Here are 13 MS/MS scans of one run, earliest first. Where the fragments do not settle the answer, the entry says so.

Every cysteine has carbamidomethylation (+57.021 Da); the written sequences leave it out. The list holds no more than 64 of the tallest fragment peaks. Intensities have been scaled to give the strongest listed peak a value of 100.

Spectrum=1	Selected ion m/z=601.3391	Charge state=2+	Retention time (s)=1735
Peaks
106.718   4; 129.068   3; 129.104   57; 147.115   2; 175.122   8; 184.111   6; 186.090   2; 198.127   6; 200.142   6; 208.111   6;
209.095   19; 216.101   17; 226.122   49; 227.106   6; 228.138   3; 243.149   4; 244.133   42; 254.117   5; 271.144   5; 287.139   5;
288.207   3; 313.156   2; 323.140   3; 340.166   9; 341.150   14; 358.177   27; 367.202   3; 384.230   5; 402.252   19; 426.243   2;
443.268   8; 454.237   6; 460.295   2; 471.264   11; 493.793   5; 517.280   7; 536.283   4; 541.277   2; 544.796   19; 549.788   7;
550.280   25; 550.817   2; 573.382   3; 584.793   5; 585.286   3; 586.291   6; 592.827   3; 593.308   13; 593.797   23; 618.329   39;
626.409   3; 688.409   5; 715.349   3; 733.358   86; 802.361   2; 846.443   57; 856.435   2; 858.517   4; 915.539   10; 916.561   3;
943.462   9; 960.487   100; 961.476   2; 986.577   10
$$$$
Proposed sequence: TNAGGIDLANKK [probable]
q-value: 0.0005 | Source protein: DUF4097 domain-containing protein (CKN69_02185, A0A7Z8D0L7)
Explained peaks:
mz,ion
129.10,y(1)-H2O
147.12,y(1)
216.10,b(2)
287.14,b(3)
443.27,y(4)-NH3
460.30,y(4)
493.79,y(10)^2+
550.82,y(11)^2+
573.38,y(5)
592.83,precursor-NH3^2+
688.41,y(6)
858.52,y(8)
915.54,y(9)
986.58,y(10)
Looks chimeric with: DKNIDTDNLR (2+, m/z 602.31): y(1) 175.12, b(2) 244.13, y(2) 288.21, b(3) 358.18, y(3) 402.25, b(4) 471.26, y(4) 517.28, b(5) 586.29, y(5) 618.33, y(6) 733.36, y(7) 846.44, y(8) 960.49

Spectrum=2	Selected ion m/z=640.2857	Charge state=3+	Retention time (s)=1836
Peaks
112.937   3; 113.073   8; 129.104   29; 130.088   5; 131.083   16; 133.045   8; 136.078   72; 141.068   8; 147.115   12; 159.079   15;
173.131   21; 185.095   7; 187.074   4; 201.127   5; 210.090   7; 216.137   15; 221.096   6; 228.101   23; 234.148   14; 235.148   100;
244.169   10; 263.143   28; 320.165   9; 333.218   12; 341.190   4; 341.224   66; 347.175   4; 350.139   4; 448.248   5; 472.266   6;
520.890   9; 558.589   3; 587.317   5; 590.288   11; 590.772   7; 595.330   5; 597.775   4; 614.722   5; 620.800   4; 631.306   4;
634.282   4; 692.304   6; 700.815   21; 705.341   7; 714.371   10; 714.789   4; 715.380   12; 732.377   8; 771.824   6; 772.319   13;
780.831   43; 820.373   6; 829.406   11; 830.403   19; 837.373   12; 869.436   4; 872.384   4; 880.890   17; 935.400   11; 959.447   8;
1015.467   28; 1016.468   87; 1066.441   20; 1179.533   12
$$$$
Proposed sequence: GTSLCCEQNHHFDVSK [confident]
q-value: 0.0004 | Source protein: 50S rRNA methyltransferase (CKN69_08565, A0A7Z8CY20)
Explained peaks:
mz,ion
129.10,y(1)-H2O
130.09,y(1)-NH3
131.08,a(2)
133.05,immonium C(cam)
141.07,b(2)-H2O
147.12,y(1)
159.08,b(2)
216.14,y(2)-H2O
228.10,b(3)-H2O
234.15,y(2)
333.22,y(3)
341.19,b(4)-H2O
448.25,y(4)
558.59,y(13)^3+
620.80,y(10)^2+
634.28,precursor-H2O^3+
692.30,y(11)-NH3^2+
700.82,y(11)^2+
714.37,y(6)-H2O
732.38,y(6)
771.82,y(12)-H2O^2+
772.32,y(12)-NH3^2+
780.83,y(12)^2+
837.37,y(13)^2+
869.44,y(7)
872.38,y(14)-NH3^2+
880.89,y(14)^2+
Looks chimeric with: VYGEDGGQMPPK (2+, m/z 639.30): y(2) 244.17, b(2) 263.14, b(3) 320.17, y(3) 341.22, y(4) 472.27, y(10) 1015.47

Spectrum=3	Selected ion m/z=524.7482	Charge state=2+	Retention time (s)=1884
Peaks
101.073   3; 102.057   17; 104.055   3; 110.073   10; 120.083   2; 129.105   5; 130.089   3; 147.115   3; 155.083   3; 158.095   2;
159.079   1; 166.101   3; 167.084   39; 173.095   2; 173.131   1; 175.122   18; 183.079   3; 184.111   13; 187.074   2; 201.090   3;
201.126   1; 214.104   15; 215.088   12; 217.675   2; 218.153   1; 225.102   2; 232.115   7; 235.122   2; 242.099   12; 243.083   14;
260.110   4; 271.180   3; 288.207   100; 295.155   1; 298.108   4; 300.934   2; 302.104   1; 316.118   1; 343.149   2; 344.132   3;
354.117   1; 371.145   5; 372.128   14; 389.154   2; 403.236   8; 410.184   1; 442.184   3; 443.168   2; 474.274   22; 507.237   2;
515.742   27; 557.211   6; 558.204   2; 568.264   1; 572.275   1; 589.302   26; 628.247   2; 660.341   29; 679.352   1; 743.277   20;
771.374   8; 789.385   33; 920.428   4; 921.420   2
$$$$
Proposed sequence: QMEADADIR [confident]
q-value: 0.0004 | Source protein: Trigger factor (tig, A0A4R9CHU2)
Explained peaks:
mz,ion
101.07,a(1)
102.06,immonium E
104.06,immonium M
158.10,y(1)-NH3
159.08,internal-AD-CO
173.10,internal-EA-CO
175.12,y(1)
183.08,internal-EA-H2O
187.07,internal-AD
201.09,internal-EA
232.12,a(2)
242.10,b(2)-H2O
243.08,b(2)-NH3
260.11,b(2)
271.18,y(2)-NH3
288.21,y(2)
295.16,y(5)^2+
298.11,internal-EAD-H2O
302.10,internal-DAD
316.12,internal-EAD
371.15,b(3)-H2O
372.13,b(3)-NH3
389.15,b(3)
403.24,y(3)
442.18,b(4)-H2O
443.17,b(4)-NH3
474.27,y(4)
515.74,precursor-H2O^2+
557.21,b(5)-H2O
572.28,y(5)-NH3
589.30,y(5)
628.25,b(6)-H2O
660.34,y(6)
743.28,b(7)-H2O
771.37,y(7)-H2O
789.39,y(7)
920.43,y(8)

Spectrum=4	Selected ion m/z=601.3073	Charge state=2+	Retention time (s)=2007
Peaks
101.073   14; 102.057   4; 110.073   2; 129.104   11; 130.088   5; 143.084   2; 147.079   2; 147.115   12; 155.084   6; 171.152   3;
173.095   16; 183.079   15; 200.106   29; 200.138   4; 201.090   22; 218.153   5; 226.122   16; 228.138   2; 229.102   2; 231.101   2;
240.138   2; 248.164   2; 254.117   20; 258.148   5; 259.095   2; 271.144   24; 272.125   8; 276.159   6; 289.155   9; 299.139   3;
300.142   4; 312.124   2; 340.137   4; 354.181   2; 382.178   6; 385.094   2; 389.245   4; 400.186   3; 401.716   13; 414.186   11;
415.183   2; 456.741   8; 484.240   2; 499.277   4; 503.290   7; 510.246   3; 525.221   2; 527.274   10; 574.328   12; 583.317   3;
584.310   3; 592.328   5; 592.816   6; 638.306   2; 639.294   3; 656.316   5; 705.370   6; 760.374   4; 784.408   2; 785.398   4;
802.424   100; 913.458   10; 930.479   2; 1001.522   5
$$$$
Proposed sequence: EAAQPMANIEK [confident]
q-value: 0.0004
Explained peaks:
mz,ion
101.07,immonium Q
102.06,a(1)
129.10,y(1)-H2O
130.09,y(1)-NH3
143.08,internal-AA
147.12,y(1)
173.10,a(2)
183.08,b(2)-H2O
200.11,internal-AQ
201.09,b(2)
226.12,internal-QP
228.14,internal-NI
229.10,internal-PM
254.12,b(3)-H2O
258.15,y(2)-H2O
271.14,internal-AAQ
272.13,b(3)
276.16,y(2)
300.14,internal-PMA
382.18,b(4)-H2O
389.25,y(3)
400.19,b(4)
401.72,y(7)^2+
414.19,internal-PMAN
456.74,y(8)-H2O^2+
503.29,y(4)
527.27,internal-PMANI
574.33,y(5)
656.32,internal-PMANIE
705.37,y(6)
784.41,y(7)-H2O
785.40,y(7)-NH3
802.42,y(7)
913.46,y(8)-NH3
930.48,y(8)
1001.52,y(9)

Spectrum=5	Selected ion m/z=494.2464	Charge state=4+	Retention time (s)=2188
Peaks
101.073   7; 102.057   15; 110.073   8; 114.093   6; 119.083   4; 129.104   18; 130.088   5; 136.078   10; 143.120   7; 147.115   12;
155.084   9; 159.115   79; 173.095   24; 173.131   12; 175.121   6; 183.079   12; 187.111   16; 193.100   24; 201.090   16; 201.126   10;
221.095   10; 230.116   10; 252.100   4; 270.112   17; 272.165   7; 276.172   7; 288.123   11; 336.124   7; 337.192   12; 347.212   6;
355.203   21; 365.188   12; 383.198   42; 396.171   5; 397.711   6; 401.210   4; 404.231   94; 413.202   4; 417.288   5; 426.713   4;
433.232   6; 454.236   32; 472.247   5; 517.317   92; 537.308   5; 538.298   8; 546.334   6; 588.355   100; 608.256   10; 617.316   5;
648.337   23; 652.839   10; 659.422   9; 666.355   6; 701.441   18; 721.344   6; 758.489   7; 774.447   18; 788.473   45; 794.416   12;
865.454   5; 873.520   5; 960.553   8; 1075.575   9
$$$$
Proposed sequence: QFHPDINQEAGAEDKFK [probable]
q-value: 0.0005 | Source protein: Chaperone protein DnaJ (dnaJ, A0A2R7ZZS2)
Explained peaks:
mz,ion
101.07,a(1)
102.06,immonium E
110.07,immonium H
129.10,y(1)-H2O
130.09,y(1)-NH3
147.12,y(1)
396.17,b(3)-NH3
397.71,y(7)^2+
413.20,b(3)
426.71,b(7)^2+
433.23,y(8)^2+
537.31,y(4)
608.26,b(5)-NH3
666.36,y(5)
721.34,b(6)-NH3
794.42,y(7)
865.45,y(8)

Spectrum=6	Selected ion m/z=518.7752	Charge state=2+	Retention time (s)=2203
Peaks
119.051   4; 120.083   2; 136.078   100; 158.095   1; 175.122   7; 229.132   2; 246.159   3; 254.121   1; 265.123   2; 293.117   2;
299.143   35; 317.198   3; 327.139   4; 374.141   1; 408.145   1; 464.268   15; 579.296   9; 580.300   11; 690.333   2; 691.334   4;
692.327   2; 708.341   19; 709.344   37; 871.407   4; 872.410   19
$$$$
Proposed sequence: M[+15.9949]YQNLVPR [possible]
Explained peaks:
mz,ion
136.08,immonium Y
158.10,y(1)-NH3
175.12,y(1)

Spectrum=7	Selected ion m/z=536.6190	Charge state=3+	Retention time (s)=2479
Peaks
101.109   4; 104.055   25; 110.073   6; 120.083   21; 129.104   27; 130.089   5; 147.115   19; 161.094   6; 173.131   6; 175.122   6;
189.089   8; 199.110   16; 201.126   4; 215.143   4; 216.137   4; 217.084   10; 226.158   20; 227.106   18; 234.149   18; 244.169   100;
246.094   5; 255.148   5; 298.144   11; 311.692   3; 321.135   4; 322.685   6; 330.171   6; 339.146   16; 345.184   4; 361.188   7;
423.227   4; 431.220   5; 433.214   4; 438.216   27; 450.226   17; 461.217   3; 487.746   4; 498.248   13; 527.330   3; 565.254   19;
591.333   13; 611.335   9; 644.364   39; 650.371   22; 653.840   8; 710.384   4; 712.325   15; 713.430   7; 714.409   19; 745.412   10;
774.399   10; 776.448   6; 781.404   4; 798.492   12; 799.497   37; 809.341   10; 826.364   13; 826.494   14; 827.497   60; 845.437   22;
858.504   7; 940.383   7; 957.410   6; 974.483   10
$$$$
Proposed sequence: TSINETWGKPAFTR [probable]
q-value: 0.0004
Explained peaks:
mz,ion
101.11,immonium K
120.08,immonium F
161.09,a(2)
175.12,y(1)
189.09,b(2)
591.33,y(5)
653.84,y(11)^2+
710.38,y(12)^2+
776.45,y(7)
Looks chimeric with: SNHVVIMNFDSESK (3+, m/z 536.26): y(1) 147.12, y(2) 234.15, b(3) 339.15, b(4) 438.22, y(4) 450.23, y(5) 565.25, b(6) 650.37, y(6) 712.33, y(7) 826.36, y(8) 957.41

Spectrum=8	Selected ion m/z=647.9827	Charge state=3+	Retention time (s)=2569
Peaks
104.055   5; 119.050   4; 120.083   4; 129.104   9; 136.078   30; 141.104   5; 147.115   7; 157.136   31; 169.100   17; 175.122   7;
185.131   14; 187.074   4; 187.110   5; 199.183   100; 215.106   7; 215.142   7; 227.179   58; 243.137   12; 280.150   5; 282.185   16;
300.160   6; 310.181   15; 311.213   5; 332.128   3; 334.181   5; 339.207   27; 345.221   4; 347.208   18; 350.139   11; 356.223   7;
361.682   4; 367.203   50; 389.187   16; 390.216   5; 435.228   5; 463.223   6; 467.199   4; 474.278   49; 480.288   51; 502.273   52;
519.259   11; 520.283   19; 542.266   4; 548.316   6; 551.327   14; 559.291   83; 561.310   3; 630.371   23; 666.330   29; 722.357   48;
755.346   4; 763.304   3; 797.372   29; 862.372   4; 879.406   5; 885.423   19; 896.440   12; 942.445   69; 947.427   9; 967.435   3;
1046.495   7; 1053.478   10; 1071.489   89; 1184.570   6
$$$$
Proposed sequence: AIADM[+15.9949]KDGEVVMFENTR [probable]
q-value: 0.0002 | Source protein: Phosphoglycerate kinase (pgk, A0A5F0N648)
Explained peaks:
mz,ion
104.06,immonium M
120.08,immonium F
157.14,a(2)
175.12,y(1)
185.13,b(2)
390.22,y(3)
519.26,y(4)
666.33,y(5)
797.37,y(6)
879.41,y(15)^2+
896.44,y(7)
947.43,b(9)
1046.50,b(10)

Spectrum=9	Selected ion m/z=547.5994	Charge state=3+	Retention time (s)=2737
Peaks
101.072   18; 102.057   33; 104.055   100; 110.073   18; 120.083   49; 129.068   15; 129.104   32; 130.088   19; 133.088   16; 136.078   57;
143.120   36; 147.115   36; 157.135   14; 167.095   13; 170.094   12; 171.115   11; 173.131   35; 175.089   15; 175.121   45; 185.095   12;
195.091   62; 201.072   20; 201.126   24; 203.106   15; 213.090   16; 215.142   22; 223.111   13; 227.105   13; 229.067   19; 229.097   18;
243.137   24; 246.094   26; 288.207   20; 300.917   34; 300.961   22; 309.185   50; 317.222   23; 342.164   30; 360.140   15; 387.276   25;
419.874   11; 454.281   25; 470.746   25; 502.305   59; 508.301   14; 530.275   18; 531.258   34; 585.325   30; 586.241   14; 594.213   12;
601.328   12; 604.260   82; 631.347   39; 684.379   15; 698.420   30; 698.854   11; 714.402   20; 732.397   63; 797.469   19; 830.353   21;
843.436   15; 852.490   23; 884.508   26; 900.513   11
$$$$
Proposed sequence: MNNM[+15.9949]SYSVLMHGLK [probable]; or MNNMSYSVLM[+15.9949]HGLK [unlikely]
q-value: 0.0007
Explained peaks under the best match:
mz,ion
104.06,immonium M
110.07,immonium H
129.10,y(1)-H2O
130.09,y(1)-NH3
136.08,immonium Y
147.12,y(1)
229.07,b(2)-NH3
246.09,b(2)
317.22,y(3)
360.14,b(3)
454.28,y(4)
585.33,y(5)
594.21,b(5)
698.42,y(6)
797.47,y(7)
884.51,y(8)

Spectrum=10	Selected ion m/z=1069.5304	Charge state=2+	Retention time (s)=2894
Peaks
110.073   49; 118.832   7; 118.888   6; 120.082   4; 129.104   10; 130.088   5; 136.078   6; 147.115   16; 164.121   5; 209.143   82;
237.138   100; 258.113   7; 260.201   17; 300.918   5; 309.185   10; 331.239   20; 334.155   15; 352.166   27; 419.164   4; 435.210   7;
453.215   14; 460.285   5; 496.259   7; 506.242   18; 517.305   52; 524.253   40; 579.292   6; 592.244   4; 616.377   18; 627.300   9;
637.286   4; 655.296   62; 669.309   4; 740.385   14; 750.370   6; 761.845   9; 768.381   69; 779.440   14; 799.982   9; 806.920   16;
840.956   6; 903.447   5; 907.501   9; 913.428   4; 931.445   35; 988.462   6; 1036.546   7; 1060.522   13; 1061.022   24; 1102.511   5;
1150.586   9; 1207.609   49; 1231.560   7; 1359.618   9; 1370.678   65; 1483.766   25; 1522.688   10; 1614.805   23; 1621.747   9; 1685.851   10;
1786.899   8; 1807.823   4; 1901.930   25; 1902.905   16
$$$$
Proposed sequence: HVDTAMIYGNEQYVGEALK [confident]
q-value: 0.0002
Explained peaks:
mz,ion
110.07,immonium H
129.10,y(1)-H2O
130.09,y(1)-NH3
136.08,immonium Y
147.12,y(1)
209.14,a(2)
237.14,b(2)
258.11,internal-EQ
260.20,y(2)
331.24,y(3)
334.16,b(3)-H2O
352.17,b(3)
419.16,internal-DTAM
435.21,b(4)-H2O
453.22,b(4)
460.29,y(4)
496.26,a(5)
506.24,b(5)-H2O
517.31,y(5)
524.25,b(5)
616.38,y(6)
627.30,a(6)
637.29,b(6)-H2O
655.30,b(6)
740.39,a(7)
750.37,b(7)-H2O
761.85,b(13)^2+
768.38,b(7)
779.44,y(7)
903.45,a(8)
907.50,y(8)
913.43,b(8)-H2O
931.45,b(8)
988.46,b(9)
1036.55,y(9)
1060.52,precursor-H2O^2+
1061.02,precursor-NH3^2+
1102.51,b(10)
1150.59,y(10)
1207.61,y(11)
1231.56,b(11)
1359.62,b(12)
1370.68,y(12)
1483.77,y(13)
1522.69,b(13)
1614.81,y(14)
1621.75,b(14)
1685.85,y(15)
1786.90,y(16)
1807.82,b(16)
1901.93,y(17)

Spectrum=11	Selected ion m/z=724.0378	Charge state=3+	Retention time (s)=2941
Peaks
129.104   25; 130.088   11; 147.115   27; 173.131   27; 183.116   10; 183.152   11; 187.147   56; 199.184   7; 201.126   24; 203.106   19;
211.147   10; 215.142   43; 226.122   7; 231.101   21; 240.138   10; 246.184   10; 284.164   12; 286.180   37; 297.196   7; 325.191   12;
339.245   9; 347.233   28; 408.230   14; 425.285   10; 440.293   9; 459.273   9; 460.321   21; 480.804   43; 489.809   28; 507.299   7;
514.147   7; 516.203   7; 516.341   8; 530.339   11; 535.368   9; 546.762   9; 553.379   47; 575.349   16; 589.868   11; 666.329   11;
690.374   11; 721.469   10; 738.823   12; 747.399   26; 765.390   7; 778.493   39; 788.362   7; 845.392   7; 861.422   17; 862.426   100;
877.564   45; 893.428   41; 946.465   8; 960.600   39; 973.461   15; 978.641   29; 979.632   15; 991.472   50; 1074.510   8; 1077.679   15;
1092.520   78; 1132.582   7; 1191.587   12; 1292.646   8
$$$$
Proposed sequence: TLAVPIVHMM[+15.9949]DTAAEDGNIR [possible]; or TLAVPIVHM[+15.9949]MDTAAEDGNIR [possible]
Source protein: PTS mannose/fructose/sorbose transporter subunit IIC (CKN69_02935, A0A2R8A4D0)
Explained peaks under the best match:
mz,ion
187.15,a(2)
215.14,b(2)
286.18,b(3)
459.27,y(4)
738.82,y(13)^2+
788.36,y(14)^2+
861.42,y(16)-CH4SO^2+
893.43,y(16)^2+
946.47,y(9)

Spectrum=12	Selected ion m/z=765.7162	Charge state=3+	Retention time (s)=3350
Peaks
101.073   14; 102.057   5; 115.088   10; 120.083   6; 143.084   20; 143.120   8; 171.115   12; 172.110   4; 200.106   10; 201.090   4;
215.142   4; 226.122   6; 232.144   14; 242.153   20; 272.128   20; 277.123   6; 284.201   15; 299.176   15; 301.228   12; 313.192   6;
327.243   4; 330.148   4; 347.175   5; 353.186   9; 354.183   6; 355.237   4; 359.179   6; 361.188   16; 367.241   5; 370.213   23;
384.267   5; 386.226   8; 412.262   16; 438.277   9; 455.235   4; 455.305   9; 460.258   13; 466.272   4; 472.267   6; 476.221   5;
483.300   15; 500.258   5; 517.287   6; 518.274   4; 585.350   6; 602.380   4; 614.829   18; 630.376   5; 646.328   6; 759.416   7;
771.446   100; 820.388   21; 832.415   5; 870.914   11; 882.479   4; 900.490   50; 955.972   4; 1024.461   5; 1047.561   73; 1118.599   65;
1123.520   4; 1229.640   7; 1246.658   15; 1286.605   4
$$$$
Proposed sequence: AAELGITPQQYVDDMAADMKK [probable]
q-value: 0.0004 | Source protein: Methionine--tRNA ligase (metG, A0AAW8R6U2)
Explained peaks:
mz,ion
101.07,immonium Q
102.06,immonium E
115.09,a(2)
143.08,b(2)
272.13,b(3)
646.33,y(6)-NH3
820.39,y(14)^2+
870.91,y(15)^2+
955.97,y(17)^2+
1024.46,y(9)
1123.52,y(10)
1286.61,y(11)
Looks chimeric with: LGIQAFEPTLVEGR (2+, m/z 765.43): b(2) 171.12, y(2) 232.14, b(3) 284.20, y(3) 361.19, b(4) 412.26, y(4) 460.26, b(5) 483.30, b(7) 759.42, y(7) 771.45, y(8) 900.49, y(9) 1047.56, y(10) 1118.60, y(11) 1246.66

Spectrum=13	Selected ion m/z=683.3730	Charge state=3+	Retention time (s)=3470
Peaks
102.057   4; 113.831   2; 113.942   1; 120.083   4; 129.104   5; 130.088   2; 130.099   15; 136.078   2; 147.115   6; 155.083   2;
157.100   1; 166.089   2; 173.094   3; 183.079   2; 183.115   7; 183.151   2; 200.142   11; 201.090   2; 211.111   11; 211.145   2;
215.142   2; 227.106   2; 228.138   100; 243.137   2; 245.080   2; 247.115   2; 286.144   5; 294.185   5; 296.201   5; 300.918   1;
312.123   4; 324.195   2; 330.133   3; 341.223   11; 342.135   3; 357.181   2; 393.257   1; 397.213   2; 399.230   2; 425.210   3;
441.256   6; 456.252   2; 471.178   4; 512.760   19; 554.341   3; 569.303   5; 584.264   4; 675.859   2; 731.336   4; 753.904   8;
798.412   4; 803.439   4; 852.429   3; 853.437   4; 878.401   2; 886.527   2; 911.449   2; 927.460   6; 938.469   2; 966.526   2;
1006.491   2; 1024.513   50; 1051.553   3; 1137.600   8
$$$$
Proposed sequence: EAELVGVEAVIDKDFASQK [probable]
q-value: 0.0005 | Source protein: Carbamate kinase (arcC, A0AAW8RBD1)
Explained peaks:
mz,ion
102.06,a(1)
120.08,immonium F
129.10,y(1)-H2O
130.09,y(1)-NH3
147.12,y(1)
173.09,a(2)
183.08,b(2)-H2O
201.09,b(2)
312.12,b(3)-H2O
330.13,b(3)
425.21,b(4)-H2O
675.86,y(12)^2+
753.90,y(14)^2+
803.44,y(15)^2+
938.47,y(8)
1051.55,y(9)
Looks chimeric with: LNLPEDELFFK (2+, m/z 682.87): b(2) 228.14, y(2) 294.19, b(3) 341.22, y(3) 441.26, y(4) 554.34, y(6) 798.41, y(7) 927.46, y(8) 1024.51, y(9) 1137.60

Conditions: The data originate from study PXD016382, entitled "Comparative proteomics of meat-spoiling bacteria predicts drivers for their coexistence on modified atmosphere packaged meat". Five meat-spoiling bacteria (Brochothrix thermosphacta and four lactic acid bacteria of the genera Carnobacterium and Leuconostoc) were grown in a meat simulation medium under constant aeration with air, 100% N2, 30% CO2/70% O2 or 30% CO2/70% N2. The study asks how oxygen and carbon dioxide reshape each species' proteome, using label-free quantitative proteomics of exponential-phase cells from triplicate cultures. Sample conditions: material: bacterial cells; medium: meat simulation medium; time: exponential growth phase. The protease used was trypsin. The spectra come from Q Exactive HF-X, and fragmentation was by HCD.